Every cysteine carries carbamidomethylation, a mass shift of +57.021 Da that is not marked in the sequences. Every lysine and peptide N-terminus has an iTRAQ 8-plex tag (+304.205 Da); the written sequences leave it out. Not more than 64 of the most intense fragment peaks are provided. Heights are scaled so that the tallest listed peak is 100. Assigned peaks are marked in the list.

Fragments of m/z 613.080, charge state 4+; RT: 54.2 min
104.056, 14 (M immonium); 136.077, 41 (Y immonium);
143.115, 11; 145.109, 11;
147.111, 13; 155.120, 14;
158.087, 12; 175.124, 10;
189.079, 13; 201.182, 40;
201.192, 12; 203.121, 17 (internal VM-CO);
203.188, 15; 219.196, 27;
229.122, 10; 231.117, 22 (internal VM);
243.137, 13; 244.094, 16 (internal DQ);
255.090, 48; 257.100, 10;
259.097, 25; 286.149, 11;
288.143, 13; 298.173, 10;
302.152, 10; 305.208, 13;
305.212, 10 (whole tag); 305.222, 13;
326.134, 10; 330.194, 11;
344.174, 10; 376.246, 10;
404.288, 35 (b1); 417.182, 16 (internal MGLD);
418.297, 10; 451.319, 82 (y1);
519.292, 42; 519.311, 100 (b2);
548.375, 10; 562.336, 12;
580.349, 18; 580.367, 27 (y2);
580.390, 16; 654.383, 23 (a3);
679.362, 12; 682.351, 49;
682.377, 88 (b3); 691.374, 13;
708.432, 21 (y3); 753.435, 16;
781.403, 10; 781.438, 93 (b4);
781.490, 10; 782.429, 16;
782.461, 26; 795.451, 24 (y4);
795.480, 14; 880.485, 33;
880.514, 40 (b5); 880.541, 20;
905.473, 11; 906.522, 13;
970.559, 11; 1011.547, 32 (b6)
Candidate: VDYVVMVMGLDQSQEK
Probability correct: 99%
Could also be: none in contention
Calculated mass: 2448.2854 Da
Bonds covered: 10 of 15
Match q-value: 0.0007
Precursor neutral mass: 2448.291 Da
Order taken from the database: V7-Q12

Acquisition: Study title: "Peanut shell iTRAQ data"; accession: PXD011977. Origin (species): Arachis hypogaea. Sample details: run type: fraction series; material: shell; extract: high-pH reversed-phase peptide fraction; itraq channels: mixed treatment conditions. Proteolytic enzyme: trypsin. The peptides were measured on TripleTOF 5600.